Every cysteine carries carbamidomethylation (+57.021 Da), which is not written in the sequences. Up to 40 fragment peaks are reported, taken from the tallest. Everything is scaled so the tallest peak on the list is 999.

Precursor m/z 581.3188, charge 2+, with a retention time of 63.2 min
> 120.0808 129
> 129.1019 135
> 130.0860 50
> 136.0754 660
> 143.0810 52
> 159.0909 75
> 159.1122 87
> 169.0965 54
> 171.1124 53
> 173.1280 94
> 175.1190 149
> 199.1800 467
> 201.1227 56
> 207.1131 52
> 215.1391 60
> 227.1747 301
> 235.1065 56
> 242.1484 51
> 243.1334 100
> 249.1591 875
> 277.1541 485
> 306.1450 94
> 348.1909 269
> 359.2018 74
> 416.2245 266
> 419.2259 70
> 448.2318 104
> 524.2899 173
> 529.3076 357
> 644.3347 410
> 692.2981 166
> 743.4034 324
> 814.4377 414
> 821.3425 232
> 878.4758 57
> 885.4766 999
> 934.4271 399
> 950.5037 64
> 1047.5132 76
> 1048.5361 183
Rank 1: LYAAVDLGPSR [0.99]
Modifications: none | Monoisotopic mass: 1160.6190 Da | Mass error: +3.5 ppm | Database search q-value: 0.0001 | Protein: Phospholipase D (AXG93_104s1030, A0A176WTE8) | Position in protein: 167-177 | Organism: Marchantia polymorpha | Neutral mass: 1160.623 Da
Fragment annotation:
> 120.0808 129 ?
> 129.1019 135 ?
> 130.0860 50 ?
> 136.0754 660 imm Y
> 143.0810 52 AA internal
> 159.0909 75 ?
> 159.1122 87 ?
> 169.0965 54 ?
> 171.1124 53 AV internal
> 173.1280 94 ?
> 175.1190 149 y1+
> 199.1800 467 ?
> 201.1227 56 ?
> 207.1131 52 YA-CO internal
> 215.1391 60 ?
> 227.1747 301 ?
> 235.1065 56 YA internal
> 242.1484 51 AAV internal
> 243.1334 100 ?
> 249.1591 875 a2+
> 277.1541 485 b2+
> 306.1450 94 YAA internal
> 348.1909 269 b3+
> 359.2018 74 y3+
> 416.2245 266 y4+
> 419.2259 70 b4+
> 448.2318 104 ?
> 524.2899 173 ?
> 529.3076 357 y5+
> 644.3347 410 y6+
> 692.2981 166 ?
> 743.4034 324 y7+
> 814.4377 414 y8+
> 821.3425 232 ?
> 878.4758 57 ?
> 885.4766 999 y9+
> 934.4271 399 ?
> 950.5037 64 ?
> 1047.5132 76 ?
> 1048.5361 183 y10+

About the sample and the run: Derived from Marchantia polymorpha. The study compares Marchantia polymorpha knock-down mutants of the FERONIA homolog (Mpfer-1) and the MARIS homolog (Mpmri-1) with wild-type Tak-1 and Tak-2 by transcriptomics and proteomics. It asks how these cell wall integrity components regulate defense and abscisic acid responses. Sample conditions: run type: fraction series; material: thallus with rhizoids; pooled conditions: Tak-1, Tak-2, Mpfer-1, Mpmri-1; extract: strong cation exchange fractionation; fraction: SCX fraction 7. Protease: trypsin. The peptide ions were fragmented by HCD; the mass spectrometer was Q Exactive Plus.